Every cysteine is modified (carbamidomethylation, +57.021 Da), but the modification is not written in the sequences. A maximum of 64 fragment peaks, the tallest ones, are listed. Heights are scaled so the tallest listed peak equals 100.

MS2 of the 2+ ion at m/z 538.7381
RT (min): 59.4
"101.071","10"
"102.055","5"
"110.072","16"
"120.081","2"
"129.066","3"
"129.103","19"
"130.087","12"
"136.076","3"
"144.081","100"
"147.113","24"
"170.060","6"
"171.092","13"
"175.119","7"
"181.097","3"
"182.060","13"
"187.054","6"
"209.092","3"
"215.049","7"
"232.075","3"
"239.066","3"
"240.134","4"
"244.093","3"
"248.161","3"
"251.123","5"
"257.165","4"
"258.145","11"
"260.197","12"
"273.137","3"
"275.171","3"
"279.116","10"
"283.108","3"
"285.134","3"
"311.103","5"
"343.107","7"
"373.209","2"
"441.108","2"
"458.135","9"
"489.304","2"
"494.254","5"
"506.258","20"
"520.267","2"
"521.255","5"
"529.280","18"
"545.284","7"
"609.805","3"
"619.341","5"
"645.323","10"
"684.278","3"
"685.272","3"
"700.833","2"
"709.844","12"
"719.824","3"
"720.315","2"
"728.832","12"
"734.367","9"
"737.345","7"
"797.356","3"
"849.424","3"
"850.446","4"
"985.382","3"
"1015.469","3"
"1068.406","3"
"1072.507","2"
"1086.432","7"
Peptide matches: {"CAQ[-17.0265]DLGNSTK": 0.75}
Ions assigned:
147.113: y1+
248.161: y2+
506.258: y5+
619.341: y6+
734.367: y7+
232.075: b2+
343.107: b3+
458.135: b4+
129.103: y1-H2O+
130.087: y1-NH3+
441.108: b4-NH3+

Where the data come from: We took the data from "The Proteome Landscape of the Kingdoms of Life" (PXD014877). Experimental condition: organism: Gallus gallus; fraction: high-pH fraction 7. The protease used was trypsin. Acquisition details: instrument Q Exactive, fragmentation HCD.